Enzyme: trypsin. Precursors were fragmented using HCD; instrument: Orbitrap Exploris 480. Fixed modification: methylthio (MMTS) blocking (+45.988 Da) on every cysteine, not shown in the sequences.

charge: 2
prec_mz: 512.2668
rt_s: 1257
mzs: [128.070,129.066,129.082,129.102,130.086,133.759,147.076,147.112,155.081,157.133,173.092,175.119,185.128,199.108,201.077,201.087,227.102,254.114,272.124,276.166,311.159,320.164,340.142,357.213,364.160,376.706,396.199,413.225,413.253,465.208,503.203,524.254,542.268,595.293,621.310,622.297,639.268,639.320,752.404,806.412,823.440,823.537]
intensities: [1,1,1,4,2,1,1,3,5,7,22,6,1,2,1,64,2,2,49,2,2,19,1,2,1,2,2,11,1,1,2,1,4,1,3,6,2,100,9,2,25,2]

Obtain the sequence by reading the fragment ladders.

The precursor has m/z 512.2668 and charge 2+, which gives a neutral mass of 1022.519 Da.

The y-ion series, read from the C-terminus, with a start of 19.018 (water plus a proton):
y1 175.119: +156.101 = R
y2 276.166: +101.047 = T
y3 413.225: +137.059 = H
y4 542.268: +129.043 = E
y5 639.320: +97.052 = P
y6 752.404: +113.084 = L/I
y7 823.440: +71.036 = A
The gap from the last y ion to the whole peptide (MH+) is 200.09, which corresponds to a gap that may be A + E (this step gives no order)

The b ladder begins at 1.007 (a proton) and is read from the N-terminus:
b2 201.087: +200.080 = a gap that may be A + E (this step gives no order)
b3 272.124: +71.037 = A

The steps fix <gap 200.080>ALPEHTR, where a mass stands for residues that they leave open. I and L are not distinguished.

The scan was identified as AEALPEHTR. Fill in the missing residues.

AE weighs 200.080, for the gap of 200.080.
Calculated mass 1022.515 Da; observed 1022.519 Da.

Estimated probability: 0.90
Fragment assignments: y1 = 175.12; y2 = 276.17; y3 = 413.23; y4 = 542.27; y5 = 639.32; y5^2 = 320.16; y6 = 752.40; y6^2 = 376.71; y7 = 823.44; b2 = 201.09; b3 = 272.12; y3-NH3 = 396.20; y4-H2O = 524.25; y5-H2O = 621.31; y5-NH3 = 622.30; y5-H2O^2 = 311.16; y7-NH3 = 806.41; b3-H2O = 254.11; a2 = 173.09; int. AL-CO = 157.13; int. AL = 185.13; int. PE-CO = 199.11; int. PE = 227.10; int. PEH = 364.16; int. PEHT = 465.21